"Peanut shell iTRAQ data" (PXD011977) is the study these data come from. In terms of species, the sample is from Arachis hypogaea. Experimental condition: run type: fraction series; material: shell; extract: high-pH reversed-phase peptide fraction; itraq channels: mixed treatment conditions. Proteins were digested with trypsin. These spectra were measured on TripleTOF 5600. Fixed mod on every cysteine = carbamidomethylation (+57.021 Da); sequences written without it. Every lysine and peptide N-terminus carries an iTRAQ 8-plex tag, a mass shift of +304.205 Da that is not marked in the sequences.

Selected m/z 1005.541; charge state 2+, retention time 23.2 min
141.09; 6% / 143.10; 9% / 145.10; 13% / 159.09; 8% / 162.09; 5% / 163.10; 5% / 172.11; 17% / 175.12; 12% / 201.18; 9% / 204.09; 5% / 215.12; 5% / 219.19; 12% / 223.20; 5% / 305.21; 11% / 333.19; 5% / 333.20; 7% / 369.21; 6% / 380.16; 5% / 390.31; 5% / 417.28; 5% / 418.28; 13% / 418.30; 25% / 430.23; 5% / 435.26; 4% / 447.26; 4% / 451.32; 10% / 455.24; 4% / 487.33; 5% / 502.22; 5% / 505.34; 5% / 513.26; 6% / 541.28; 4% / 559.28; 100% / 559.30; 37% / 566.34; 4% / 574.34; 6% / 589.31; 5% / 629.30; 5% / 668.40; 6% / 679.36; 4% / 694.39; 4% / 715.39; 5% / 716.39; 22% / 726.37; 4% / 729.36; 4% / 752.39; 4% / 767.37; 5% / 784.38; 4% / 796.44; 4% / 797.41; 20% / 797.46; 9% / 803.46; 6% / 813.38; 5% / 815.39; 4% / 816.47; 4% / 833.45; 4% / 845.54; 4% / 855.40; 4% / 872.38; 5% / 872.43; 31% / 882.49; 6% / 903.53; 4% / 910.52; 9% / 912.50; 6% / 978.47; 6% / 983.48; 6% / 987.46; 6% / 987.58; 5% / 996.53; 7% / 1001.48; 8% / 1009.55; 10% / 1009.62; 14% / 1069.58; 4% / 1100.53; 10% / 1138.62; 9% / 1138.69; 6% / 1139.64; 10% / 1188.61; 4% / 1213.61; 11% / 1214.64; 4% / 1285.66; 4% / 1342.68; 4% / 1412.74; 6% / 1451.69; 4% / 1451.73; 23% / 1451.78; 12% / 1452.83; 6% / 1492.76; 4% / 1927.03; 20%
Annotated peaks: y1 (175.12), y3 (333.19), y5 (559.28), y10 (1100.53), y11 (1213.61), b1 (418.30), b3 (668.40), b5 (910.52), b7 (1138.62), b10 (1451.78), y5-H2O (541.28), y8-NH3 (855.40), precursor-H2O++ (996.53)
Assignment: ISYEIVEPTDPETGR, firm, 99%
Elemental formula: C81[13C]7H140N21[15N]O31; Explained intensity: 27%; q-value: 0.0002; Order taken from the database: S2-Y3, V6-E7, P8-D10, P11-E12, T13-G14